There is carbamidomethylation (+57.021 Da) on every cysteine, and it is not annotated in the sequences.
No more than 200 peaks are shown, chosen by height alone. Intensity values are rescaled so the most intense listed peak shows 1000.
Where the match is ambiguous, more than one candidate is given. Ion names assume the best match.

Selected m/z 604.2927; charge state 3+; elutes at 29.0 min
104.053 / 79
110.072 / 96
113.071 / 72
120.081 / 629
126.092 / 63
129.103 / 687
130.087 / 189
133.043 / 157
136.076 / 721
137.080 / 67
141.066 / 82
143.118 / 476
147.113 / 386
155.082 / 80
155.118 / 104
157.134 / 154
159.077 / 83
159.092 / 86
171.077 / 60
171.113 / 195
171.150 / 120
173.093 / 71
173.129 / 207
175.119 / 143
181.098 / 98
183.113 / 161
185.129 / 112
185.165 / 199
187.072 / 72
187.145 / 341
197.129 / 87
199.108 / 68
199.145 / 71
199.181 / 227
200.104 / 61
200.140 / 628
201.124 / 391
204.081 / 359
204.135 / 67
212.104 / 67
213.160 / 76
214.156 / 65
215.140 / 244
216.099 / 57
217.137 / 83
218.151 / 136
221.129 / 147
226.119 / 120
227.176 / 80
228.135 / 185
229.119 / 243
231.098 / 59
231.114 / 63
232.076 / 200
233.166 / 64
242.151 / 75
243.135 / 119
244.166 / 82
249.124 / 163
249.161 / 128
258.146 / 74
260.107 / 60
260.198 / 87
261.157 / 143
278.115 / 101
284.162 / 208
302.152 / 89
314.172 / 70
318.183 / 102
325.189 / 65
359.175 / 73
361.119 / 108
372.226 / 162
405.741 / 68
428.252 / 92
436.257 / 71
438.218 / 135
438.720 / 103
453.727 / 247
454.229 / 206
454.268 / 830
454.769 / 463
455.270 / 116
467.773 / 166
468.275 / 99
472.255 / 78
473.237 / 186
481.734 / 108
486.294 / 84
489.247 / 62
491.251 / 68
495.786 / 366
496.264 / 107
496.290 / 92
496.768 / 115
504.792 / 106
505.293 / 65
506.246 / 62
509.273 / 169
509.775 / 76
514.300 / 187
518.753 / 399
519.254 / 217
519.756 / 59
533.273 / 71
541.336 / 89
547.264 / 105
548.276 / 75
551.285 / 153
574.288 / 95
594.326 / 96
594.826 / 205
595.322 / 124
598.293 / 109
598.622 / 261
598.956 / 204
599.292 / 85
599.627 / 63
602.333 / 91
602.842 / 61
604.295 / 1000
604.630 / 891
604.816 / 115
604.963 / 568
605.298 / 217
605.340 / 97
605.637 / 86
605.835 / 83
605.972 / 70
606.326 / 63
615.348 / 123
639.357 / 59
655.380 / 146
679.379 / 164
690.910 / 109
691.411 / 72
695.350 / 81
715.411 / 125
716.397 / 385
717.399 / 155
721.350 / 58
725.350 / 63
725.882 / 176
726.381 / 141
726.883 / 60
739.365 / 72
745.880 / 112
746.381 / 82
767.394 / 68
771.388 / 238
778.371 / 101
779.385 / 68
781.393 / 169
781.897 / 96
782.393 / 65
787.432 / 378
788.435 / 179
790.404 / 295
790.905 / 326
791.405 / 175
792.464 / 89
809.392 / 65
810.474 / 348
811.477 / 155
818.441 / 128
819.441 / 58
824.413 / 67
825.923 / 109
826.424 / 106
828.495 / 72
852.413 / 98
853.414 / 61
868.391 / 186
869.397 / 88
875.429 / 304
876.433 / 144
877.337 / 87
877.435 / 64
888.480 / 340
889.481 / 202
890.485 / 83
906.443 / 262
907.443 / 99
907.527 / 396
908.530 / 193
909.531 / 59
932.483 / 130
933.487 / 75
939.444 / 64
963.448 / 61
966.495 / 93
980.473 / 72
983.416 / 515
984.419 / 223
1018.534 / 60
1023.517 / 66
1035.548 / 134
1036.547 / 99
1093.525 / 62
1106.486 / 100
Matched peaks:
147.113	y1
218.151	y2
183.113	y3++
436.257	y4
551.285	y5
679.379	y6
792.464	y7
467.773	y9++
725.882	y14++
790.404	y15++
825.923	y16++
232.076	b2
361.119	b3
877.337	b8
129.103	y1-H2O
130.087	y1-NH3
200.140	y2-H2O
201.124	y2-NH3
533.273	y5-H2O
781.393	y15-H2O++
133.043	a1
204.081	a2
598.293	parent-H2O+++
598.622	parent-NH3+++
604.295	parent+++
428.252	int. ALKD
120.081	immonium F
468.275	y9++ 13C
598.956	parent-NH3+++ 13C
599.292	parent-NH3+++ 13C2
599.627	parent-NH3+++ 13C3
604.630	parent+++ 13C
604.963	parent+++ 13C2
605.298	parent+++ 13C3
726.381	y14++ 13C
726.883	y14++ 13C2
781.897	y15-H2O++ 13C
782.393	y15-H2O++ 13C2
790.905	y15++ 13C
791.405	y15++ 13C2
826.424	y16++ 13C
Proposed sequence: CAESDKADAALKDAFAK
Conf.: confident, 99%
Formula: C76H123N21O28S; Intensity explained: 32%; Backbone bonds with an ion: 11 of 16; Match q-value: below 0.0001

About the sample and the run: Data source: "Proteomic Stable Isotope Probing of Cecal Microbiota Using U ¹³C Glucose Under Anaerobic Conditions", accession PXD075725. Sample details: organism: mouse cecal microbiota; treatment: 100% U-13C glucose labelling; medium: deoxygenated M9 medium with 0.3 g/L sodium thioglycolate; setting: anaerobic incubation. Cleavage enzyme: trypsin. Spectra were acquired by HCD fragmentation; the instrument was Orbitrap Fusion Lumos.